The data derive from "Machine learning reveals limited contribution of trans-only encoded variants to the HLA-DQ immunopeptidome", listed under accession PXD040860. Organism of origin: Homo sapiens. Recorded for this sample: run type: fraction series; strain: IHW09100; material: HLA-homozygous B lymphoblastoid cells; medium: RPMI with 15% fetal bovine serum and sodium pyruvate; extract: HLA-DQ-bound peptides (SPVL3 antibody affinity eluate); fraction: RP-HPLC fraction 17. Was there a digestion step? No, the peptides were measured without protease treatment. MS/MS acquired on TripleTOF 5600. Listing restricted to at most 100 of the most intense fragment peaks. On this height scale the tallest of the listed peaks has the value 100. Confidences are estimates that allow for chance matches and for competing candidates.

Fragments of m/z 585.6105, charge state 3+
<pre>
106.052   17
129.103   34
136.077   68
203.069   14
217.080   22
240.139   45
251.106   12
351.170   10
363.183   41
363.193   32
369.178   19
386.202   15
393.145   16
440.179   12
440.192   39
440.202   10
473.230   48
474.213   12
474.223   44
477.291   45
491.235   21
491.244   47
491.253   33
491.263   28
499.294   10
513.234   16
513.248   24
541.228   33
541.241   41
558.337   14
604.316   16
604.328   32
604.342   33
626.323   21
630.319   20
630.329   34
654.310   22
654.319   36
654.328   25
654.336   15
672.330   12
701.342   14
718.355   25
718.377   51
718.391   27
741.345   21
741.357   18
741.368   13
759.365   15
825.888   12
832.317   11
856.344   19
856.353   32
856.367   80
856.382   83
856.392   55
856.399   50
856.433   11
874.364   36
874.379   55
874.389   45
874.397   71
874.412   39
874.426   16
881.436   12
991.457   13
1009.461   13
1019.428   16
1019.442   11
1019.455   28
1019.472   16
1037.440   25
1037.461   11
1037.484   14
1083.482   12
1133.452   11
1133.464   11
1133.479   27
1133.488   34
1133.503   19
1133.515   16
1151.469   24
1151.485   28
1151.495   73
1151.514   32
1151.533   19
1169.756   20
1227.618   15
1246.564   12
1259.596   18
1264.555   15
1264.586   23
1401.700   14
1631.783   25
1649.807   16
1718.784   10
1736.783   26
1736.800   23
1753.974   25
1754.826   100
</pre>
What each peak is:
1754.83,p
856.38,b8-H2O
1151.50,b10
136.08,immonium Y
718.38,y6
473.23,y4-H2O
491.24,y4
874.39,b8
474.22,y4-NH3
541.24,b5-H2O
363.18,y3
440.19,b4-H2O
654.32,b6-H2O
1133.49,b10-H2O
604.33,y5
1631.78,b14-H2O
718.36,y12-H2O(2+)
1264.59,b11
217.08,a2
741.36,b7-H2O
1649.81,b14
386.20,internal-QKE
759.37,b7
701.34,y6-NH3
1009.46,a9
881.44,y7
1246.56,b11-H2O
672.33,b6
1083.48,y9
1019.44,b9-H2O
1037.46,b9
351.17,y6-NH3(2+)
Best match: EDGRTLSDYNIQKES [0.99]
PTMs: none
Theoretical neutral mass: 1753.8119 Da
Explained intensity: 39%
Precursor neutral mass: 1753.810 Da
Order not fixed by the main ion series: E1-L6, K13-E14